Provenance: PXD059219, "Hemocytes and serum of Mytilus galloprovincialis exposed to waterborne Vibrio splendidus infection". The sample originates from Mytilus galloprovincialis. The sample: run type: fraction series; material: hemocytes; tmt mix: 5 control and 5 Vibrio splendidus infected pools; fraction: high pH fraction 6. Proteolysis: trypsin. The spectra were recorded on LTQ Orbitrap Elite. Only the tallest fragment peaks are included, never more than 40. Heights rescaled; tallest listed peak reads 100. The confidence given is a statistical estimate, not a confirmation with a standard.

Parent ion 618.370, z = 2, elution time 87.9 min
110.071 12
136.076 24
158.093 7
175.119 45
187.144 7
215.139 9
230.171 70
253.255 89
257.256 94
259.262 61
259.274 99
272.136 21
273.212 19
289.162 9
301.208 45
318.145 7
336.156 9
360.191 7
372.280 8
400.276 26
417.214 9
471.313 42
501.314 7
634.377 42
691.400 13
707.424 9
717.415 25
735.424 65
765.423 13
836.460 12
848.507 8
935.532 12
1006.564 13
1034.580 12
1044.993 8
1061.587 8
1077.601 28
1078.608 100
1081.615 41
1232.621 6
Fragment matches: {"175.119": "y1 +R", "289.162": "y2 +N", "501.314": "y4 +IV", "765.423": "y6 +YT", "836.460": "y7 +A", "935.532": "y8 +V", "301.208": "b1 +(tmt)-A", "400.276": "b2 +V", "471.313": "b3 +A", "634.377": "b4 +Y", "735.424": "b5 +T", "848.507": "b6 +I", "158.093": "y1-NH3", "272.136": "y2-NH3", "717.415": "b5-H2O", "273.212": "a1", "372.280": "a2", "707.424": "a5", "318.145": "int(AYT-H2O)", "336.156": "int(AYT)", "136.076": "imm. Y", "230.171": "tag ion"}
Call: (tmt)-AVAYTIVNR - very strong
PTMs: a TMT 6/10/11-plex tag on the N-terminus; Molecular formula: C53[13C]4H95N14[15N]O15; Theoretical neutral mass: 1234.7237 Da; Matched intensity: 46%; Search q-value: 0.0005; Taxon: Mytilus galloprovincialis